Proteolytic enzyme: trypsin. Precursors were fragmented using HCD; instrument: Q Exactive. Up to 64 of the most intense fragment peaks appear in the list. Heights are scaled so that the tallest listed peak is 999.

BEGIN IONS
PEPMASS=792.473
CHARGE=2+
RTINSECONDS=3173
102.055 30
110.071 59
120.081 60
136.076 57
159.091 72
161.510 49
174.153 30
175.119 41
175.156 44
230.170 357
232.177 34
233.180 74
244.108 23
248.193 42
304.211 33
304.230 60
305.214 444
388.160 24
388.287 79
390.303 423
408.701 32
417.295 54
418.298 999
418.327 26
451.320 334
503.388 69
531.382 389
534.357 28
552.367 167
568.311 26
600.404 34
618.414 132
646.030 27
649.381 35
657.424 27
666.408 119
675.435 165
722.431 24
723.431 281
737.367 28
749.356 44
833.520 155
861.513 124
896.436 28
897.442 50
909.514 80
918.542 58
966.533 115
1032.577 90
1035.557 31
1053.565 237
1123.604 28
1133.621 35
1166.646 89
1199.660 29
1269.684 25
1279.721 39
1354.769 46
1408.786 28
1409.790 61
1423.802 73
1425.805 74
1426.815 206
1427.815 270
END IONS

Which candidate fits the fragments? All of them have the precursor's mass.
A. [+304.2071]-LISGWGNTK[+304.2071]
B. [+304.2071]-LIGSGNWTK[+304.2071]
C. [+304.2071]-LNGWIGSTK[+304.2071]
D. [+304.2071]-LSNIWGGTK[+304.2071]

A
The b and y ion matches total 16 for A, 10 for B, 6 for C and 8 for D.

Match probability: 99%
Matched peaks:
159.091: imm. W
244.108: internal-GW
305.214: cleaved tag
388.160: internal-SGWG
390.303: a1
418.298: b1
451.320: y1
503.388: a2
531.382: b2
534.357: y2-H2O
552.367: y2
600.404: b3-H2O
618.414: b3
649.381: y3-NH3
657.424: b4-H2O
666.408: y3
675.435: b4
723.431: y4
833.520: a5
861.513: b5
909.514: y5
918.542: b6
966.533: y6
1032.577: b7
1035.557: y7-H2O
1053.565: y7
1133.621: b8
1166.646: y8